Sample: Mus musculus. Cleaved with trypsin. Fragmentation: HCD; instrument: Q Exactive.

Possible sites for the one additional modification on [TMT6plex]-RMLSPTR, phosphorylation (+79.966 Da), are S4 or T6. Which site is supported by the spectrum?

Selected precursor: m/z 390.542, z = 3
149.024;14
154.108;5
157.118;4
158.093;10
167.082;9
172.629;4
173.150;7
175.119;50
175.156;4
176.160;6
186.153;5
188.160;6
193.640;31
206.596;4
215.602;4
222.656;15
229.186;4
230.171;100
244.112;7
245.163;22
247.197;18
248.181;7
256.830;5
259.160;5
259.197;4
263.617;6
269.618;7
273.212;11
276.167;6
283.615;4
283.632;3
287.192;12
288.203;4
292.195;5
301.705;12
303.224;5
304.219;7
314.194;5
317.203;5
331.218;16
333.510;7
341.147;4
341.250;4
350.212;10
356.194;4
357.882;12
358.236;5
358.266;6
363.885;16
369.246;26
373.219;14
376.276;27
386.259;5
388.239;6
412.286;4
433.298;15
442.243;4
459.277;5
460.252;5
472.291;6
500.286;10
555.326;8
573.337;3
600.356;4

The site is S4, that is, [TMT6plex]-RMLS[Phospho]PTR. Ion(s) y2 at 276.167 and y3 at 373.219: match for S4, no match for T6.

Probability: 0.99
Assignments: 158.093 is y1-NH3; 175.119 is y1; 193.640 is b1++; 230.171 is cleaved tag; 259.160 is b2++; 276.167 is y2; 350.212 is b4-H3PO4++; 356.194 is y3-NH3; 357.882 is prec-H3PO4+++; 373.219 is y3; 442.243 is y4-H3PO4; 500.286 is b2-NH3; 555.326 is y5-H3PO4